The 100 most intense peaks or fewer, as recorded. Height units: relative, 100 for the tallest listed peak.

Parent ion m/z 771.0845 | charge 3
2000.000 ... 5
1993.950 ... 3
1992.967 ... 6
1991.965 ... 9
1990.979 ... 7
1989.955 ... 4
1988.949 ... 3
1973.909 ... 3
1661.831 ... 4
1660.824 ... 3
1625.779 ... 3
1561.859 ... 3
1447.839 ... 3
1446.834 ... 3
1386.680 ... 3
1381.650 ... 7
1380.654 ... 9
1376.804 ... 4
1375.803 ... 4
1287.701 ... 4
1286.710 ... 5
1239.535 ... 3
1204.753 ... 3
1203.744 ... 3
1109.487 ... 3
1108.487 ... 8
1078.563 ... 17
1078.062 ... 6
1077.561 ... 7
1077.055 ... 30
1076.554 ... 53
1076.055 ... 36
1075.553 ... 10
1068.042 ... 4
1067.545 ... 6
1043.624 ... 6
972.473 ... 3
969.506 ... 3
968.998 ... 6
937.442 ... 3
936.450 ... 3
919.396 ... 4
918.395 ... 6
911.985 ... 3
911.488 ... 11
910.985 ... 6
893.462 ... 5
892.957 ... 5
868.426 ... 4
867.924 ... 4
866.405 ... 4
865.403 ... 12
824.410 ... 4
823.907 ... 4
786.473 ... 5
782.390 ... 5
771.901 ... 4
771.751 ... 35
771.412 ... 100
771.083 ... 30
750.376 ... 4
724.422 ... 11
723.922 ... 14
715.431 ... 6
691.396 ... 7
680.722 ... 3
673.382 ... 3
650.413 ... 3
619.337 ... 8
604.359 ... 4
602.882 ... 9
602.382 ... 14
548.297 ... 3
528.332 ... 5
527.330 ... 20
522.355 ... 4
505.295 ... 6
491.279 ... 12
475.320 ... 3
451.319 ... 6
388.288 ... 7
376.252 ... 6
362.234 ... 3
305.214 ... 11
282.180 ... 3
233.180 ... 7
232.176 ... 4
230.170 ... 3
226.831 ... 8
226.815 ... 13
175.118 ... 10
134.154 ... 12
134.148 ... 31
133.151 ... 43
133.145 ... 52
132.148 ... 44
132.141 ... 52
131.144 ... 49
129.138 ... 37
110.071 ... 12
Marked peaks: 175.118 y1 +R, 527.330 y5, 1203.744 y8 +MLK[+304.2071], 602.382 y8^2, 1375.803 y10 +GN[+0.9840], 1446.834 y11 +A, 723.922 y11^2, 1561.859 y12 +D, 910.985 y15^2 +GAM, 376.252 b1 +[+304.2071]-A, 491.279 b2 +D, 548.297 b3 +G, 619.337 b4 +A, 750.376 b5 +M, 865.403 b6 +D, 936.450 b7 +A, 1108.487 b9 +GN[+0.9840], 1239.535 b10 +M, 892.957 b12^2 +LK[+304.2071], 771.083 precursor^3, 282.180 internal PAL, 305.214 tag ion, 129.138 reporter, 131.144 reporter, 132.141 reporter, 132.148 reporter, 133.145 reporter, 133.151 reporter, 134.148 reporter, 134.154 reporter, 528.332 y5 isotope, 602.882 y8^2 isotope, 724.422 y11^2 isotope, 866.405 b6 isotope, 893.462 b12^2 isotope, 911.488 y15^2 isotope, 911.985 y15^2 2nd isotope, 1109.487 b9 isotope, 1204.753 y8 isotope, 1376.804 y10 isotope, 1447.839 y11 isotope
Best hit: [+304.2071]-ADGAMDAGN[+0.9840]MLK[+304.2071]PALAR
Estimated confidence: 0.98
Elemental formula: C86[13C]14H169N23[15N]4O30S2; Monoisotopic mass: 2310.2321 Da; Precursor error: -0.2 ppm; Matched intensity: 51%; Bond coverage: 11 of 16; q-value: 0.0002

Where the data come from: Digestion protease: trypsin. The measurements were made on Orbitrap Fusion Lumos.